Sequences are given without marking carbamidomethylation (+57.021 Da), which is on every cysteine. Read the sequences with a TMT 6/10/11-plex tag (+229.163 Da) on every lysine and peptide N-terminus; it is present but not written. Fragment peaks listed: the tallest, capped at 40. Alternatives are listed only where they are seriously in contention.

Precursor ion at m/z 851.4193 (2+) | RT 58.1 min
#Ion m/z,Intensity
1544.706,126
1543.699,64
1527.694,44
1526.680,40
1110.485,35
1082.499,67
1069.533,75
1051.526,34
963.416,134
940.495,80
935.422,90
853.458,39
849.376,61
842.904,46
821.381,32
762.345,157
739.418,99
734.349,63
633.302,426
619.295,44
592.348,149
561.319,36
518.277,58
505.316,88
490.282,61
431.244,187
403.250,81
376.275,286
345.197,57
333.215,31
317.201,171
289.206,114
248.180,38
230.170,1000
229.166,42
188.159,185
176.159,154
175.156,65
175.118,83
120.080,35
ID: SNSDESNFSEK, confident, 99%
Modified residues: only the fixed ones
Formula: C65[13C]8H114N16[15N]2O28
Theoretical neutral mass: 1700.8259 Da
Mass error: -1.1 ppm
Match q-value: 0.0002
Protein: B-cell lymphoma/leukemia 10 (BCL10, O95999)
Residues: 136-146
Precursor neutral mass: 1700.824 Da
Order not fixed by the main ion series: none
Explained peaks:
  120.080 imm. F
  230.170 cleaved tag
  289.206 a(1)
  317.201 b(1)
  376.275 y(1)
  403.250 a(2)
  431.244 b(2)
  490.282 a(3)
  505.316 y(2)
  518.277 b(3)
  592.348 y(3)
  633.302 b(4)
  734.349 a(5)
  739.418 y(4)
  762.345 b(5)
  821.381 a(6)
  842.904 prec-NH3²⁺
  849.376 b(6)
  853.458 y(5)
  935.422 a(7)
  940.495 y(6)
  963.416 b(7)
  1051.526 y(7)-H2O
  1069.533 y(7)
  1082.499 a(8)
  1110.485 b(8)

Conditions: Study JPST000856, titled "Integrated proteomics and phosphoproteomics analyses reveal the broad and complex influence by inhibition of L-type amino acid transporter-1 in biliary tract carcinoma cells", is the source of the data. Taxon: Homo sapiens. Sample conditions: strain: KKU-213; material: biliary tract cancer cells; extract: whole proteome. Proteins were subjected to digestion with trypsin. Source instrument: Q Exactive.